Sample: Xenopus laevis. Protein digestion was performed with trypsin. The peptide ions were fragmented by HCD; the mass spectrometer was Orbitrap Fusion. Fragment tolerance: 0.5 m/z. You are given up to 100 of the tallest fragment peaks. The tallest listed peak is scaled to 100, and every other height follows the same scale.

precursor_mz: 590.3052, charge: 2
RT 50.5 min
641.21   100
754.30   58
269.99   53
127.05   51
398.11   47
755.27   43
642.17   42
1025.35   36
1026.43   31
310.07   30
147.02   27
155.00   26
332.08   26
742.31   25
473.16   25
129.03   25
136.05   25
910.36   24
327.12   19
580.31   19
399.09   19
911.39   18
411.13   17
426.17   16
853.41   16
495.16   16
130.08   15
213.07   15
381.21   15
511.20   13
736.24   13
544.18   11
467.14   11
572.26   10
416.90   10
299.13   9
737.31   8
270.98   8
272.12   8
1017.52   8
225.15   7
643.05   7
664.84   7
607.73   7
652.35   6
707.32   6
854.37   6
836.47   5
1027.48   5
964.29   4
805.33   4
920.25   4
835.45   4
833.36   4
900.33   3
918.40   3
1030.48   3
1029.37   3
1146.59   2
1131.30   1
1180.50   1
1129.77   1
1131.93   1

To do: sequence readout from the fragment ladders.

Precursor at m/z 590.3052 and 2+, hence neutral mass 1178.596 Da.

y series, C-terminal residue first, counted from water plus a proton (19.018):
y1 147.02: +128.00 = K/Q
y2 310.07: +163.05 = Y
y3 473.16: +163.09 = Y
y4 544.18: +71.02 = A
y5 641.21: +97.03 = P
y6 754.30: +113.09 = L/I
y7 853.41: +99.11 = V
y8 910.36: +56.95 = G
y9 1025.35: +114.99 = D
Difference between MH+ and the last y ion: 154.25 = a gap consistent with G + P

b series read N-terminus first; origin at a proton (1.007):
b2 155.00: +153.99 = a gap consistent with G + P
b3 269.99: +114.99 = D
b4 327.12: +57.13 = G
b5 426.17: +99.05 = V
b(n) 707.32: +281.15 = a gap of unknown composition
What is left from the last b ion to MH+ less water: 454.27 = a gap of unknown composition

From these steps alone: [gap 153.99]DGVLPAYY(K/Q). Any L could be I.

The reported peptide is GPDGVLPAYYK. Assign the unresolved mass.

GP accounts for the 153.99 gap (calc. 154.074).
The whole peptide comes to 1178.597 Da, against 1178.596 measured.

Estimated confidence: 99%
Annotation: {"641.21": "y5", "754.30": "y6", "269.99": "b3", "127.05": "a2", "642.17": "y5 M+1", "1025.35": "y9", "310.07": "y2", "147.02": "y1", "155.00": "b2", "473.16": "y3", "129.03": "y1-H2O", "136.05": "imm Y", "910.36": "y8", "327.12": "b4", "911.39": "y8 M+1", "426.17": "b5", "853.41": "y7", "511.20": "a6", "544.18": "y4", "299.13": "a4", "707.32": "b8", "854.37": "y7 M+1", "836.47": "y7-NH3", "835.45": "y7-H2O"}